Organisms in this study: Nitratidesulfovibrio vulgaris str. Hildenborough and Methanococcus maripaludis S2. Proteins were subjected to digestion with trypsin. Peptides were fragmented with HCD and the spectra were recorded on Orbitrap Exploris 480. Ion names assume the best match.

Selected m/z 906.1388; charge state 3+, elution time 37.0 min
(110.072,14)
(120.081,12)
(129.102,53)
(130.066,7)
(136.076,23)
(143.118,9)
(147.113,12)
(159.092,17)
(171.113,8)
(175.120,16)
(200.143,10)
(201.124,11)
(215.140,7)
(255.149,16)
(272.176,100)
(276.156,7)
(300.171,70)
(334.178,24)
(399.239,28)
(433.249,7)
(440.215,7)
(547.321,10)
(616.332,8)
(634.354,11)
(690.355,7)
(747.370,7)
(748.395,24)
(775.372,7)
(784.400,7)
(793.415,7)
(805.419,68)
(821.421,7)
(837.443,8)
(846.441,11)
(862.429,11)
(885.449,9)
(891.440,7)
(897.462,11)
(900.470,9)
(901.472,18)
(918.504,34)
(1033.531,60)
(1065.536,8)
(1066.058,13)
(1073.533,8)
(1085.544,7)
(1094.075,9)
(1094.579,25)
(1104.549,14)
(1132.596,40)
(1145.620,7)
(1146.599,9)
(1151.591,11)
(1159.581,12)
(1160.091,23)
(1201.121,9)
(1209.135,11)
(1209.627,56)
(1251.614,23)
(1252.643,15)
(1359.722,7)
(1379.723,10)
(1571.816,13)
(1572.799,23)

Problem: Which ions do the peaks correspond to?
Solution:
| m/z | ion |
|---|---|
| 143.12 | int IG-CO |
| 159.09 | immonium W |
| 171.11 | int IG |
| 175.12 | y1 |
| 215.14 | int TL |
| 272.18 | a2 |
| 300.17 | b2 |
| 399.24 | b3 |
| 440.22 | int PDNI |
| 547.32 | y5 |
| 634.35 | y6 |
| 748.40 | y7 |
| 784.40 | b14-NH3++ |
| 805.42 | y8 |
| 891.44 | b16-NH3++ |
| 900.47 | parent-NH3+++ |
| 901.47 | y9-NH3 |
| 918.50 | y9 |
| 1033.53 | y10 |
| 1085.54 | b20++ |
| 1094.08 | y21++ |
| 1132.60 | y11 |
| 1145.62 | b10 |
| 1159.58 | y22++ |
| 1160.09 | y22++ isotope |
| 1209.14 | y23++ |
| 1359.72 | y13 |
| 1571.82 | y15 |

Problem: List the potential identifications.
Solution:
* WIVMGSELKTPDNIVDIGNSGTTLR (confidence 0.99)

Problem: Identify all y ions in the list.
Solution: y1, y5, y6, y7, y8, y9, y10, y11, y13, y15, y21, y22 and y23.

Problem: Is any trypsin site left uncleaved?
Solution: 1; cleavage was missed after K9.

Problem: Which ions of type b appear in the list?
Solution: b2, b3, b10 and b20.